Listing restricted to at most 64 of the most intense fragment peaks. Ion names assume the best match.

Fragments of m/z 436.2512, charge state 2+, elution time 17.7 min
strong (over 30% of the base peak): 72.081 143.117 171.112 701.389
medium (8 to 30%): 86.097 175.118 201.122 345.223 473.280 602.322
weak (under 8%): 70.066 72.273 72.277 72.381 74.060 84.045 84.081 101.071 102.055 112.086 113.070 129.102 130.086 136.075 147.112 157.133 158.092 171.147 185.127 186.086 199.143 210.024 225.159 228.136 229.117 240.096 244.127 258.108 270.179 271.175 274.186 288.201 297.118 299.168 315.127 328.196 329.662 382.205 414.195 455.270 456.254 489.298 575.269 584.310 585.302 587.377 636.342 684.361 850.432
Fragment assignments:
* 143.117 = a2
* 72.081 = immonium V
* 171.112 = b2
* 701.389 = y6
* 602.322 = y5
* 473.280 = y4
* 175.118 = y1
* 201.122 = internal VE-CO
* 86.097 = immonium L/I
* 345.223 = y3
* 229.117 = internal VE
* 101.071 = immonium Q
* 158.092 = y1-NH3
* 456.254 = y4-NH3
* 171.147 = internal VV-CO
* 455.270 = y4-H2O
* 328.196 = y3-NH3
* 84.045 = immonium E-H2O
* 270.179 = b3
* 112.086 = immonium R-NH3
* 240.096 = internal EQ-H2O
* 199.143 = internal VV
* 297.118 = internal EQG-H2O
* 684.361 = y6-NH3
* 299.168 = internal QGL
* 102.055 = immonium E
* 288.201 = y2
* 271.175 = y2-NH3
* 186.086 = internal QG
* 315.127 = internal EQG
* 414.195 = internal VEQG
* 258.108 = internal EQ
Leading candidate: AVVEQGLR
Match confidence: high, 99%
Modified residues: none
Formula: C37H66N12O12
Calculated mass: 870.4923 Da
Backbone bonds with an ion: 6 of 7
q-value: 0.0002
Source protein: Antitoxin VapB11 (NITMOv2_3725, A0A0K2GHL0)
Protein positions: 26-33

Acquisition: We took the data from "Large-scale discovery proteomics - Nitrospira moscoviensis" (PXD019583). The sample was taken from Nitrospira moscoviensis. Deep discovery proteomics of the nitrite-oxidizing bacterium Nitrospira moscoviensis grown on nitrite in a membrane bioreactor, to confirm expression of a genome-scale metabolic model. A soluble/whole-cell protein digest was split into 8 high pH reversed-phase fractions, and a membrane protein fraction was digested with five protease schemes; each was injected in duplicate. Experimental condition: run type: fraction series; strain: M-1; genome: NZ_CP011801.1; material: cells; medium: NOB mineral salts medium with nitrite; setting: membrane bioreactor, steady state; extract: soluble protein fraction, high pH reversed-phase fractionated; fraction: high pH fraction 2. Protease: trypsin. Recorded on Q Exactive.